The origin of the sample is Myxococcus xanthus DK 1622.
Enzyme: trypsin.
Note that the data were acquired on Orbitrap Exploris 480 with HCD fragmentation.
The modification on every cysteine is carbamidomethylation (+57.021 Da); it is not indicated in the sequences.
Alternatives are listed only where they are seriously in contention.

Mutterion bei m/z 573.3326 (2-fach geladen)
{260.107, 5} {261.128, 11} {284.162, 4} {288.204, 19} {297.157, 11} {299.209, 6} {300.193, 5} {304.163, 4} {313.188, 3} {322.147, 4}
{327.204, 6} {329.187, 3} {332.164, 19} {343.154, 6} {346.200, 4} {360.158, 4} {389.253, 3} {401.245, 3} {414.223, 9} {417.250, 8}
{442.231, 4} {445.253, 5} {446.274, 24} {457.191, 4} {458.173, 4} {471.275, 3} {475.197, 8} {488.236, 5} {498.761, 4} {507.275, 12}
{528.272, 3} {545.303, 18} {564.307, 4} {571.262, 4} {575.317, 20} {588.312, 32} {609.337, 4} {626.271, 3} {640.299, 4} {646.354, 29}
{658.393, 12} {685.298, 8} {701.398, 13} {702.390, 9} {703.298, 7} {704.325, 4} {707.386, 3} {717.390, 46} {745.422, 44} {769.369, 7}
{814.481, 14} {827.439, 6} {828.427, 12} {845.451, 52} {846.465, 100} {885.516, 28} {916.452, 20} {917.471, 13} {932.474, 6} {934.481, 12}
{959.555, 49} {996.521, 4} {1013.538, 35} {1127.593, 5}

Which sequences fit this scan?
{"SVITSIQLER": "99%"}

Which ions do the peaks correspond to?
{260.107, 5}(unassigned) {261.128, 11}(unassigned) {284.162, 4}(unassigned) {288.204, 19}(unassigned) {297.157, 11}(unassigned) {299.209, 6}(unassigned) {300.193, 5}(b3) {304.163, 4}(y2) {313.188, 3}(unassigned) {322.147, 4}(unassigned)
{327.204, 6}(unassigned) {329.187, 3}(unassigned) {332.164, 19}(unassigned) {343.154, 6}(unassigned) {346.200, 4}(unassigned) {360.158, 4}(unassigned) {389.253, 3}(unassigned) {401.245, 3}(b4) {414.223, 9}(unassigned) {417.250, 8}(y3)
{442.231, 4}(unassigned) {445.253, 5}(unassigned) {446.274, 24}(unassigned) {457.191, 4}(unassigned) {458.173, 4}(unassigned) {471.275, 3}(y8-H2O^2+) {475.197, 8}(unassigned) {488.236, 5}(unassigned) {498.761, 4}(unassigned) {507.275, 12}(unassigned)
{528.272, 3}(y4-NH3) {545.303, 18}(y4) {564.307, 4}(unassigned) {571.262, 4}(unassigned) {575.317, 20}(unassigned) {588.312, 32}(unassigned) {609.337, 4}(unassigned) {626.271, 3}(unassigned) {640.299, 4}(unassigned) {646.354, 29}(unassigned)
{658.393, 12}(y5) {685.298, 8}(unassigned) {701.398, 13}(unassigned) {702.390, 9}(unassigned) {703.298, 7}(unassigned) {704.325, 4}(unassigned) {707.386, 3}(unassigned) {717.390, 46}(unassigned) {745.422, 44}(y6) {769.369, 7}(unassigned)
{814.481, 14}(unassigned) {827.439, 6}(unassigned) {828.427, 12}(unassigned) {845.451, 52}(unassigned) {846.465, 100}(y7) {885.516, 28}(unassigned) {916.452, 20}(unassigned) {917.471, 13}(unassigned) {932.474, 6}(unassigned) {934.481, 12}(unassigned)
{959.555, 49}(y8) {996.521, 4}(unassigned) {1013.538, 35}(unassigned) {1127.593, 5}(unassigned)
Probable second peptide in the scan: DIMGATNPAQAAEGTIR, charge 3, m/z 572.62; its peaks: y2 288.204, b3 360.158, y3 389.253, y4 446.274, y5 575.317, y6 646.354, y7 717.390, y8 845.451, y10 1013.538, y11 1127.593